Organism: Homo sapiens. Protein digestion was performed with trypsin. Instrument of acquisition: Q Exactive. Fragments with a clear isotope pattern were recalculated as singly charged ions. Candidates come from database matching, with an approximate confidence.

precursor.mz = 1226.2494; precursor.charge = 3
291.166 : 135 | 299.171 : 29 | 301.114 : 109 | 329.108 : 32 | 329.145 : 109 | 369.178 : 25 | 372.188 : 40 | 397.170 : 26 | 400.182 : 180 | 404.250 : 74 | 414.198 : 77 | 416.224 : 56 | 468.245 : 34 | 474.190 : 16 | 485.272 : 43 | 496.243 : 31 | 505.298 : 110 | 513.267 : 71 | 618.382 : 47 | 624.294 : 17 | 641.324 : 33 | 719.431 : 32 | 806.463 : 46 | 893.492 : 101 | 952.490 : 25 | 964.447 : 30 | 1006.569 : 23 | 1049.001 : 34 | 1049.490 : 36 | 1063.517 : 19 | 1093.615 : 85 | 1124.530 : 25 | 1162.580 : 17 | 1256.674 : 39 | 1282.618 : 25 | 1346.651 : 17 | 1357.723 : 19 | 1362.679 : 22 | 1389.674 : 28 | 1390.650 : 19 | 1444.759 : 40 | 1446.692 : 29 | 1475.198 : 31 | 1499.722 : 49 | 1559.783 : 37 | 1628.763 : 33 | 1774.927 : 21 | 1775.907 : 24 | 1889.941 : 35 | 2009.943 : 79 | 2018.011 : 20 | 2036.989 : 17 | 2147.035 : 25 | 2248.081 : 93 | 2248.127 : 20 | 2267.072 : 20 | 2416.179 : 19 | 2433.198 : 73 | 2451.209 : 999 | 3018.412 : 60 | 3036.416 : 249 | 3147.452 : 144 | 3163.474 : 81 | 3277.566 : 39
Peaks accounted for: none
ID: unassigned
Observed mass: 3675.726 Da